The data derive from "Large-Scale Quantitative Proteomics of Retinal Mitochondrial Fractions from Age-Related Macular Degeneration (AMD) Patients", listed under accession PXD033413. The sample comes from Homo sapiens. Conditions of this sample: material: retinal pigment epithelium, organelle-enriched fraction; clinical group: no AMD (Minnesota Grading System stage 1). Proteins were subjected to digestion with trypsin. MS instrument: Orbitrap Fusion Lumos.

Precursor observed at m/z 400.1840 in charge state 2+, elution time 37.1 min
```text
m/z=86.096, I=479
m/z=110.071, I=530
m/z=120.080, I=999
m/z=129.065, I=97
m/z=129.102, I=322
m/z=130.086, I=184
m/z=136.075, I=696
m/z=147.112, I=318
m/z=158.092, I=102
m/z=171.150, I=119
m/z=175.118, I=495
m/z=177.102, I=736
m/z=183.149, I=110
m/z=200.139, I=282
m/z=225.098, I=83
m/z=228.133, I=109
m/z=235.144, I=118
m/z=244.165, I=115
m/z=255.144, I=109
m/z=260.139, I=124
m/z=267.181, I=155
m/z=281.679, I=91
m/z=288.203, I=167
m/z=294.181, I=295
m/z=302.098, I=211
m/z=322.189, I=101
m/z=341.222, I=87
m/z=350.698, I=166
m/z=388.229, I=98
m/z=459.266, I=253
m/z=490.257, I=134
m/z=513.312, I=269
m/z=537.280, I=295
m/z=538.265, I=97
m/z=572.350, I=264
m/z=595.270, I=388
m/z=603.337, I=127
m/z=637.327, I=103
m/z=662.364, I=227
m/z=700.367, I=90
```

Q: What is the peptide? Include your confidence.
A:
* GFGEDFK (prob. 90%)

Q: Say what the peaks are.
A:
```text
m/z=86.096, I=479 n/a
m/z=110.071, I=530 n/a
m/z=120.080, I=999 imm(F)
m/z=129.065, I=97 n/a
m/z=129.102, I=322 y1-H2O
m/z=130.086, I=184 y1-NH3
m/z=136.075, I=696 n/a
m/z=147.112, I=318 y1
m/z=158.092, I=102 n/a
m/z=171.150, I=119 n/a
m/z=175.118, I=495 n/a
m/z=177.102, I=736 a2
m/z=183.149, I=110 n/a
m/z=200.139, I=282 n/a
m/z=225.098, I=83 n/a
m/z=228.133, I=109 n/a
m/z=235.144, I=118 n/a
m/z=244.165, I=115 n/a
m/z=255.144, I=109 n/a
m/z=260.139, I=124 n/a
m/z=267.181, I=155 n/a
m/z=281.679, I=91 n/a
m/z=288.203, I=167 n/a
m/z=294.181, I=295 y2
m/z=302.098, I=211 internal-GED
m/z=322.189, I=101 n/a
m/z=341.222, I=87 n/a
m/z=350.698, I=166 n/a
m/z=388.229, I=98 n/a
m/z=459.266, I=253 n/a
m/z=490.257, I=134 n/a
m/z=513.312, I=269 n/a
m/z=537.280, I=295 n/a
m/z=538.265, I=97 n/a
m/z=572.350, I=264 n/a
m/z=595.270, I=388 y5
m/z=603.337, I=127 n/a
m/z=637.327, I=103 n/a
m/z=662.364, I=227 n/a
m/z=700.367, I=90 n/a
```